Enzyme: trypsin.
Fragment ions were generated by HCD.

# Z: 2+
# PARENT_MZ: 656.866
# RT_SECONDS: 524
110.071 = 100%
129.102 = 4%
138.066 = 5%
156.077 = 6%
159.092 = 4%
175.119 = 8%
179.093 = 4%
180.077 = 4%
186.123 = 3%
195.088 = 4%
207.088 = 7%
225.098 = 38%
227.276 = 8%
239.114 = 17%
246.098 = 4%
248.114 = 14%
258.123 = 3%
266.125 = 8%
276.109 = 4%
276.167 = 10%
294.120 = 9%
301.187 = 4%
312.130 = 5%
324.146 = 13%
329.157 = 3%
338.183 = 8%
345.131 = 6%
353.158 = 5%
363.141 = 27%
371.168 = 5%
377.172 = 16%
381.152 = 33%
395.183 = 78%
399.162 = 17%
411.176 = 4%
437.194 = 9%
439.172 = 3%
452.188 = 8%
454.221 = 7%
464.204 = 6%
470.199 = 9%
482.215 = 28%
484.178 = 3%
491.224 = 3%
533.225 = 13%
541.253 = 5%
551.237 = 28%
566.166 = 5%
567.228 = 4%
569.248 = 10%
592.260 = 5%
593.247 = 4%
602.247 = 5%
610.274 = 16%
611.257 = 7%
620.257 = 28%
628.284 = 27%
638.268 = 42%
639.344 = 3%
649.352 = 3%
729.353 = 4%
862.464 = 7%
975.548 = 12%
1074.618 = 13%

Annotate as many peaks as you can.
110.071 → imm. H
175.119 → y1
239.114 → b2
338.183 → b3
649.352 → y5
862.464 → y7
975.548 → y8
1074.618 → y9

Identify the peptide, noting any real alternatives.
THVINVSHHLR - confident

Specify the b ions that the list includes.
b2 and b3.

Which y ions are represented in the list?
y1, y5, y7, y8 and y9.